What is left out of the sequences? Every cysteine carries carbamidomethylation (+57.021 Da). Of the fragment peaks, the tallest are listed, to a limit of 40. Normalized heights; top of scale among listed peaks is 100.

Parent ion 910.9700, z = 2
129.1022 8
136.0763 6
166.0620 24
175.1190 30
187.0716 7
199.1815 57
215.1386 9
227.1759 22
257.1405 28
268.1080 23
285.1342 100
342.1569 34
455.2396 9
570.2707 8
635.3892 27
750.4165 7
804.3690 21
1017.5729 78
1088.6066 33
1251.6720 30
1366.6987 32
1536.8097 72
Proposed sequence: FHGLDYAPVADFSLLR, probability 0.99
Mods: none; Elemental formula: C86H125N21O23; Monoisotopic mass: 1819.9257 Da; From protein: Purine-nucleoside phosphorylase (deoD, A0ACD4B787); Position in protein: 120-135; Precursor neutral mass: 1819.925 Da; Residues whose order the peaks leave open: F1-H2, P8-A10, F12-L15
Fragment ions:
m/z 175.1190: y1
m/z 635.3892: y5
m/z 750.4165: y6
m/z 1017.5729: y9
m/z 1088.6066: y10
m/z 1251.6720: y11
m/z 1366.6987: y12
m/z 1536.8097: y14
m/z 285.1342: b2
m/z 342.1569: b3
m/z 455.2396: b4
m/z 570.2707: b5
m/z 804.3690: b7
m/z 257.1405: a2
m/z 187.0716: int(AD)
m/z 199.1815: int(LL-CO)
m/z 227.1759: int(LL)
m/z 136.0763: immonium Y

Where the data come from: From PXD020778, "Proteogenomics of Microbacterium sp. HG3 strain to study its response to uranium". The sample was obtained from Microbacterium sp. The study examines the proteome of Microbacterium sp. HG3 exposed to 10 µM uranyl nitrate compared with unexposed control cultures. Samples were taken 30 min, 4 h and 24 h after exposure, and spectra were searched against a protein database derived from the strain's complete genome. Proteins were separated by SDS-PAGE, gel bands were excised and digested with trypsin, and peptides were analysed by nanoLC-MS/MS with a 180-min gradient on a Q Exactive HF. Conditions of this sample: strain: HG3. The sample was digested using trypsin. Data were collected on Q Exactive HF.